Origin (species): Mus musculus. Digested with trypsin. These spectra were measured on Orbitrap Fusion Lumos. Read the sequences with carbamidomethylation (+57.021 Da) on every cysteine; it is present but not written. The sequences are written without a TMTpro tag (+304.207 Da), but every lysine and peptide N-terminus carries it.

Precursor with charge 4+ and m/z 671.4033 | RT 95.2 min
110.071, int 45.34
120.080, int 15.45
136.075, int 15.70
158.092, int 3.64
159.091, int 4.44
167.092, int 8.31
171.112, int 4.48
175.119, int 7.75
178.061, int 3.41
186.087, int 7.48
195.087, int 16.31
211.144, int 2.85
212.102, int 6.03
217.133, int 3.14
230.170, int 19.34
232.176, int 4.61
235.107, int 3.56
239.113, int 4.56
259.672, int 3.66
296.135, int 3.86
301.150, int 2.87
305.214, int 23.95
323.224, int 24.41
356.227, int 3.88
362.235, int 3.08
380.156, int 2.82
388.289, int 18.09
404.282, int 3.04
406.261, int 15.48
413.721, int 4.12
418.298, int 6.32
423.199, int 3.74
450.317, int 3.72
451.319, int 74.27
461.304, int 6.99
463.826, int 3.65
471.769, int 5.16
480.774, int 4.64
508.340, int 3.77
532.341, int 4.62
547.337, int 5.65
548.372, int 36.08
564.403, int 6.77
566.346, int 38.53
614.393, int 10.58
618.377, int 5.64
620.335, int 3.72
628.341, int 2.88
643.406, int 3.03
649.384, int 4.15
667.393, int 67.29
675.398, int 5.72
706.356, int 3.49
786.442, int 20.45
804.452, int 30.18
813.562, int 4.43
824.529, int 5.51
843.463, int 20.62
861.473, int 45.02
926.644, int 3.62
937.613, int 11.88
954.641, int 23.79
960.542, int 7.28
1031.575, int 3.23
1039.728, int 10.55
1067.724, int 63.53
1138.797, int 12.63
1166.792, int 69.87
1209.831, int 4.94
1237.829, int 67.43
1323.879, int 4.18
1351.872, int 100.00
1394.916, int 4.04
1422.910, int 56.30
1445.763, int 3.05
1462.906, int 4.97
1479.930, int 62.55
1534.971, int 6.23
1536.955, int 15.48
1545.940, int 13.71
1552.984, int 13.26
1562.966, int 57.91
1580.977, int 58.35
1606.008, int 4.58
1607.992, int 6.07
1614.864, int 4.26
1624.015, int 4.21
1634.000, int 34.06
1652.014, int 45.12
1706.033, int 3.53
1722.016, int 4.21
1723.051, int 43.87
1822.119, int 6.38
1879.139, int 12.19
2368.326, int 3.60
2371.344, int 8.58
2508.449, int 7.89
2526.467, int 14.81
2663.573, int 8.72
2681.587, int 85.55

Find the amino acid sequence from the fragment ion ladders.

The precursor ion (m/z 671.4033, charge 4+) has a neutral mass of 2681.584 Da.

Starting from water plus a proton (19.018), the y series reads from the C-terminus:
y1 451.319: +432.301 = K(+304.21)
y2 566.346: +115.027 = D
y3 667.393: +101.047 = T
y4 804.452: +137.059 = H
y5 861.473: +57.021 = G
y6 960.542: +99.069 = V
y7 1031.575: +71.033 = A
y ion 1445.763: +414.188 = residues left unassigned
Final y -> MH+: 1236.83 = residues left unassigned

b ladder (N-terminus first), start = proton (1.007):
b1 362.235: +361.228 = G with the terminal +304.21
b ion 954.641: +592.406 = residues left unassigned
b ion 1067.724: +113.083 = L/I
b ion 1166.792: +99.068 = V
b ion 1237.829: +71.037 = A
b ion 1351.872: +114.043 = N
b ion 1422.910: +71.038 = A
b ion 1479.930: +57.020 = G
b ion 1580.977: +101.047 = T
b ion 1652.014: +71.037 = A
b ion 1723.051: +71.037 = A
b ion 1822.119: +99.068 = V
b ion 1879.139: +57.020 = G

So far the sequence reads G[gap 592.406]LVANAGTAAVGHTDK, with masses in place of the unread parts. Each L may be isoleucine.

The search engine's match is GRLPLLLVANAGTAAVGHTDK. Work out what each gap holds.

RLPLL weighs 592.406, for the gap of 592.406.
The whole peptide comes to 2681.584 Da, against 2681.584 measured.

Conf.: confident, 99%
Ions assigned:
| m/z | ion |
|---|---|
| 110.071 | immonium H |
| 158.092 | internal AN-CO |
| 167.092 | internal GH-CO |
| 171.112 | internal VA |
| 186.087 | internal AN |
| 195.087 | internal GH |
| 211.144 | internal LP |
| 239.113 | internal HT |
| 259.672 | b2++ |
| 296.135 | internal GHT |
| 301.150 | internal AGTA |
| 305.214 | cleaved tag |
| 356.227 | b4-NH3++ |
| 362.235 | b1 |
| 451.319 | y1 |
| 471.769 | y6-H2O++ |
| 480.774 | y6++ |
| 566.346 | y2 |
| 614.393 | b3-NH3 |
| 649.384 | y3-H2O |
| 667.393 | y3 |
| 786.442 | y4-H2O |
| 804.452 | y4 |
| 824.529 | b5-NH3 |
| 843.463 | y5-H2O |
| 861.473 | y5 |
| 926.644 | a6 |
| 937.613 | b6-NH3 |
| 954.641 | b6 |
| 960.542 | y6 |
| 1031.575 | y7 |
| 1039.728 | a7 |
| 1067.724 | b7 |
| 1138.797 | a8 |
| 1166.792 | b8 |
| 1209.831 | a9 |
| 1237.829 | b9 |
| 1323.879 | a10 |
| 1351.872 | b10 |
| 1394.916 | a11 |
| 1422.910 | b11 |
| 1445.763 | y12 |
| 1462.906 | b12-NH3 |
| 1479.930 | b12 |
| 1552.984 | a13 |
| 1562.966 | b13-H2O |
| 1580.977 | b13 |
| 1624.015 | a14 |
| 1634.000 | b14-H2O |
| 1652.014 | b14 |
| 1706.033 | b15-NH3 |
| 1723.051 | b15 |
| 1822.119 | b16 |
| 1879.139 | b17 |